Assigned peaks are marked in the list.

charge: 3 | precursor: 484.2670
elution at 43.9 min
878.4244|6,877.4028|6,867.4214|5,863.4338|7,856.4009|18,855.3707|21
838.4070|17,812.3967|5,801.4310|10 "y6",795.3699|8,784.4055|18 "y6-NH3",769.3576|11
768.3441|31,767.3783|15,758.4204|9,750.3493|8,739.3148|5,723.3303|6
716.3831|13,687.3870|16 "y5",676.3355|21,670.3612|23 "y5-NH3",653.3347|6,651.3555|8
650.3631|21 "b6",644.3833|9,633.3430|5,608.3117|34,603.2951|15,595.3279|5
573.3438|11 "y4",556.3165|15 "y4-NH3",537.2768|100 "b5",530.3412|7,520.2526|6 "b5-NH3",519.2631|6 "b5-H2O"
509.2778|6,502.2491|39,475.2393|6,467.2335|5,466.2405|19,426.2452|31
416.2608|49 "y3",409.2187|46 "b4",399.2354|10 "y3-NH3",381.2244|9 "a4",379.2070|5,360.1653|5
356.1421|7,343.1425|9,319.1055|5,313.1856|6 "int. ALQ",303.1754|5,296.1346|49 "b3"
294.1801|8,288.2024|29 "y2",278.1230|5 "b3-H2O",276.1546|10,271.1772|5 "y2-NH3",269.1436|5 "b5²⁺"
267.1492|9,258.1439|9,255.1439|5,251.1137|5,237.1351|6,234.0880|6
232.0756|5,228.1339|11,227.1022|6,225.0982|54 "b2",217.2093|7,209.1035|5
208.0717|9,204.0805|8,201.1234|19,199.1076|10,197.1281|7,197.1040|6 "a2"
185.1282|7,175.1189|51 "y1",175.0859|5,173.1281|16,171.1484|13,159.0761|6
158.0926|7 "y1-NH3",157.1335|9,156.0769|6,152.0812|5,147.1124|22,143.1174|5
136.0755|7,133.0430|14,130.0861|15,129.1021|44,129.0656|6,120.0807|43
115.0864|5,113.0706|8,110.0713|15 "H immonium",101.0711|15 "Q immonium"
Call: SHALQLNNR(+0.98)QIR 90%
Mods: citrullination on R9
Elemental formula: C60H103N23O19
Calculated mass: 1449.7801 Da
Share of listed intensity explained: 42%
Cleavages seen: 10 of 11
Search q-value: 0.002
Neutral mass: 1449.779 Da
Residues the ladder does not order: S1-H2

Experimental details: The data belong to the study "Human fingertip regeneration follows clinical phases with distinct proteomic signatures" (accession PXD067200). Origin (species): Homo sapiens. Conditions of this sample: material: wound fluid; clinical group: fingertip amputation wound; treatment: silicone finger cap. Digest: trypsin. The mass spectrometer was Q Exactive HF.